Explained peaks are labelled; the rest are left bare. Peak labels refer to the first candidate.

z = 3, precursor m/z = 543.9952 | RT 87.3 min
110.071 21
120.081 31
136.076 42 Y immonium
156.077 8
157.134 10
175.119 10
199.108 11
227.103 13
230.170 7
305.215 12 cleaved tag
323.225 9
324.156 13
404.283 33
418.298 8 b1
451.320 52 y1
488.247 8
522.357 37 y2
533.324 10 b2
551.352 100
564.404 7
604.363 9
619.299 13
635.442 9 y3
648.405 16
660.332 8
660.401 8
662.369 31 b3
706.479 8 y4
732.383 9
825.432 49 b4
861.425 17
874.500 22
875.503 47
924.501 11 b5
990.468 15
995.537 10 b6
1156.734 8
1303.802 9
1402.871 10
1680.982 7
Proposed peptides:
* [TMTpro]-LDEYVAIAK[TMTpro] | 99%
Chemical formula: C63[13C]14H126N12[15N]4O21
Calculated mass: 1628.9635 Da
Error: +0.2 ppm
Share of listed intensity explained: 37%
Bond coverage: 8 of 8
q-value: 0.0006
From protein: Rcor3 protein (Rcor3, B5DFE7)
Precursor neutral mass: 1628.964 Da
Residues whose order the peaks leave open: none

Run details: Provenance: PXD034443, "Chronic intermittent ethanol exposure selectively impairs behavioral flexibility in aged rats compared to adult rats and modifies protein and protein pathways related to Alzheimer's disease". Sample source (organism): Rattus norvegicus. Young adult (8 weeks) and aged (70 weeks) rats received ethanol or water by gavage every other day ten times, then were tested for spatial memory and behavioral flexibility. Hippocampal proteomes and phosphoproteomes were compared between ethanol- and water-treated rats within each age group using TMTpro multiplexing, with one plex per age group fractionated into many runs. Recorded for this sample: material: hippocampus; time: young adult (8 weeks old at start); tmt mix: ethanol gavage and water gavage rats; fraction: 5. The proteins had been digested by trypsin. The data come from Q Exactive HF.